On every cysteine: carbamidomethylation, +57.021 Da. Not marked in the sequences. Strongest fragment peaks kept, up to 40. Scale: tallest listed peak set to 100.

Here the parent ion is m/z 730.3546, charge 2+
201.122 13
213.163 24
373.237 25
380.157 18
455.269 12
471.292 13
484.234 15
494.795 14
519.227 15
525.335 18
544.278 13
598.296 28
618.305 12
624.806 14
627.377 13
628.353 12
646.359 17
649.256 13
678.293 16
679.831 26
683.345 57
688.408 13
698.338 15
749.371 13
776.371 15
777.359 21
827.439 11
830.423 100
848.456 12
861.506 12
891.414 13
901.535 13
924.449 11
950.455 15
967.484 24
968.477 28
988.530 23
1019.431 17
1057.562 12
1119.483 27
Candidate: TYDIHFYPTFR
Confidence in the match: 99%
Could also be: none close
PTMs: none
Chemical formula: C71H94N16O18
Monoisotopic mass: 1458.6932 Da
Precursor mass error: +1.0 ppm
Cleavages seen: 5 of 10
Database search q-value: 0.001
Source protein: Sulfhydryl oxidase 2 (Qsox2, Q3TMX7)
Residues: 127-137
Species: Mus musculus
Assignments:
830.42: y6
683.35: y5
598.30: y9++
679.83: y10++
967.48: y7
777.36: b6
950.46: y7-NH3
484.23: y7++

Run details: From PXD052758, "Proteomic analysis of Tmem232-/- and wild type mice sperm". Organism: Mus musculus. Experimental condition: material: sperm from caudal epididymis; time: 8 weeks old; multiplexed genotypes: Tmem232 knockout and wild type. Digestion protease: trypsin. Measurements were performed with timsTOF Pro as the instrument. Peaks come from MaxQuant's processed lists, in which most multiply charged fragments are given as 1+.